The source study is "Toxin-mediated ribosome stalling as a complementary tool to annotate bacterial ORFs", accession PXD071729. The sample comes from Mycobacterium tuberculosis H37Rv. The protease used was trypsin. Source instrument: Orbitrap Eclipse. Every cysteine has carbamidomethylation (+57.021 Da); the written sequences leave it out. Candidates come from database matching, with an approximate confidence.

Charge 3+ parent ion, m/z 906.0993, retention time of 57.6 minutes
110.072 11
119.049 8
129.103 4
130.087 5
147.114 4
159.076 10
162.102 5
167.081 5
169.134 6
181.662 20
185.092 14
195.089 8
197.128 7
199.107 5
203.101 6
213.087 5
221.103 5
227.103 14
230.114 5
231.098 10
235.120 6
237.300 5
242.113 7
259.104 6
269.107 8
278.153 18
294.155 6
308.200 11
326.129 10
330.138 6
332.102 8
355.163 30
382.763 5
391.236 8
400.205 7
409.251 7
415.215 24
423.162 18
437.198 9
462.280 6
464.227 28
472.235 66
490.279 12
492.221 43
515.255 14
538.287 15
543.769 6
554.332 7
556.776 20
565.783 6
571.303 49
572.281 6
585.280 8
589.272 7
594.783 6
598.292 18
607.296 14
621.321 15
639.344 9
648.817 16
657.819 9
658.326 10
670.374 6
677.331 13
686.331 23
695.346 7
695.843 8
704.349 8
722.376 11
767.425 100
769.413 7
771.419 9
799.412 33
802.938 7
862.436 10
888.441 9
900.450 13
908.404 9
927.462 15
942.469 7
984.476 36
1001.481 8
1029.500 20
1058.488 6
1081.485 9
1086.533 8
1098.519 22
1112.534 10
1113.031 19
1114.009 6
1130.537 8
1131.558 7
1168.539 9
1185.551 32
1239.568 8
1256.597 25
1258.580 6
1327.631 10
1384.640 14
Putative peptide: PEQHPPITETTTGAASNGCPVVGHMK
Probability: 99%
Next best: n/a
PTMs: only the fixed ones
Error: +0.6 ppm
Intensity explained: 77%
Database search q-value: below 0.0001
Organism: Mycobacterium tuberculosis
Precursor neutral mass: 2715.276 Da
Peak annotations:
- imm(H), 110.072
- y1-H2O, 129.103
- y1-NH3, 130.087
- y1, 147.114
- internal TG, 159.076
- internal PV-CO, 169.134
- internal TT-H2O, 185.092
- internal GH, 195.089
- internal PV, 197.128
- a2, 199.107
- internal TT, 203.101
- internal TE-H2O, 213.087
- b2, 227.103
- internal TGA, 230.114
- internal TE, 231.098
- internal HP, 235.120
- internal SNG, 259.104
- internal HM, 269.107
- y2, 278.153
- internal VGH, 294.155
- internal PPI, 308.200
- internal GHM, 326.129
- internal NGC, 332.102
- b3, 355.163
- b7++, 400.205
- y3, 415.215
- y8++, 464.227
- y4, 472.235
- internal PVVGH, 490.279
- b4, 492.221
- b9++, 515.255
- internal PPITE, 538.287
- b10-H2O++, 556.776
- b10++, 565.783
- y5, 571.303
- b5, 589.272
- b11-H2O++, 607.296
- internal PVVGHM, 621.321
- b12-H2O++, 657.819
- b12-H2O++ 13C, 658.326
- y6, 670.374
- b6, 686.331
- b13++, 695.346
- b13++ 13C, 695.843
- y7, 767.425
- a7, 771.419
- b7, 799.412
- b8, 900.450
- y8, 927.462
- y9, 984.476
- b9, 1029.500
- y10-NH3, 1081.485
- y10, 1098.519
- b10-H2O, 1112.534
- y22++, 1113.031
- b22-H2O++, 1114.009
- b10, 1130.537
- y11-NH3, 1168.539
- y11, 1185.551
- y12-NH3, 1239.568
- y12, 1256.597
- y13, 1327.631
- y14, 1384.640